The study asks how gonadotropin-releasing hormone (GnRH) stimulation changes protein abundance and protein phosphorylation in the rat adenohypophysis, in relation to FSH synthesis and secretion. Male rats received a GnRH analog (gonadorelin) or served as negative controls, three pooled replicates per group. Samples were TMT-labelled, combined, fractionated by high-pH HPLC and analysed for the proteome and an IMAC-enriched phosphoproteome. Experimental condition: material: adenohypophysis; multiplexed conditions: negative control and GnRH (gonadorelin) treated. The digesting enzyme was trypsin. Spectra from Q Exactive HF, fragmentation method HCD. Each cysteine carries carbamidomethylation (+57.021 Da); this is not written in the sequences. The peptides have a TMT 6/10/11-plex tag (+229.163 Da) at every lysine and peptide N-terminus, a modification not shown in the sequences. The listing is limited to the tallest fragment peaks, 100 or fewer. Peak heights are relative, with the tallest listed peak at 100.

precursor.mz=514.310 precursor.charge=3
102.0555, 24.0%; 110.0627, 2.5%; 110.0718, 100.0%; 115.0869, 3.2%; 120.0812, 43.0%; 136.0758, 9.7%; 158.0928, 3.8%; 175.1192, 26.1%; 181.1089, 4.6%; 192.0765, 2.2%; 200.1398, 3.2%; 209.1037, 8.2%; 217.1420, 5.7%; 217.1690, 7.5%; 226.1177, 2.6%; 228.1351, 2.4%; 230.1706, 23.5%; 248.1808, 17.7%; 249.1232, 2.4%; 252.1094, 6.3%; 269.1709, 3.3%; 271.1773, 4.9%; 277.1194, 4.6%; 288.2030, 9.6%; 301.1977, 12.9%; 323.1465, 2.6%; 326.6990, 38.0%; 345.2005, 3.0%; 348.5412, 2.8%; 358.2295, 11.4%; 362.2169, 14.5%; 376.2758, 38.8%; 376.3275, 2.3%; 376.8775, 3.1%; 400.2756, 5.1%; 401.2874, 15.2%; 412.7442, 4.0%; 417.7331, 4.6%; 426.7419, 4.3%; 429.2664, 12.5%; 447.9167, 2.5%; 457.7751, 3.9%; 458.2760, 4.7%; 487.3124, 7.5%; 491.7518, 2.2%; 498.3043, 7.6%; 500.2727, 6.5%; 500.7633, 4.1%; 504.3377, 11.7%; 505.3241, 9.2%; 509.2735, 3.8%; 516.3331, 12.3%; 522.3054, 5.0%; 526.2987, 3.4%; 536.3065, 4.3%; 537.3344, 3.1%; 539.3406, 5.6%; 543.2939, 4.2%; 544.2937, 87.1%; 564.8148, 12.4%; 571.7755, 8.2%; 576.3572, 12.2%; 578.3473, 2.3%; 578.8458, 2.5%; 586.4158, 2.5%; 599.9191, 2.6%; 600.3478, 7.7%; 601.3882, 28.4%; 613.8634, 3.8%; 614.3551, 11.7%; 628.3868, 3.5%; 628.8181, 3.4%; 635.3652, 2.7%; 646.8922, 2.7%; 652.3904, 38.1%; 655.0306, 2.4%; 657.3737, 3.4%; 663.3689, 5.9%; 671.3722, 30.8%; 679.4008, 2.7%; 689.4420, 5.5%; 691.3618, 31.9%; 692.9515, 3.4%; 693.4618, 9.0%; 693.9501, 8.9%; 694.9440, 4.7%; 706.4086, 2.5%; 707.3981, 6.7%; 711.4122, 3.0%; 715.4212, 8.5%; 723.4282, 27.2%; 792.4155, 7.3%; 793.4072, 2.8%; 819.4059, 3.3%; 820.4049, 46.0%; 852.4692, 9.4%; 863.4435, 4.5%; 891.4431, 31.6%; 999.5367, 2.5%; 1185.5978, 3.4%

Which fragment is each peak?
376.2758 (y1 +K), 505.3241 (y2 +E), 576.3572 (y3 +A), 689.4420 (y4 +L), 628.3868 (b4), 715.4212 (b5 +S), 852.4692 (b6 +H), 426.7419 (b6(2+)), 487.3124 (y2-H2O), 417.7331 (b6-H2O(2+)), 102.0555 (immonium E), 110.0718 (immonium H), 230.1706 (intact tag)

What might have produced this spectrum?
GVLESHLAEK (firm)
Probable co-eluting peptide: QADFEAHNILR (3+, m/z 514.95): 175.1192 (y1), 288.2030 (y2), 401.2874 (y3), 429.2664 (b2), 544.2937 (b3), 652.3904 (y5), 691.3618 (b4), 723.4282 (y6), 820.4049 (b5), 891.4431 (b6), 999.5367 (y8), 1185.5978 (y10)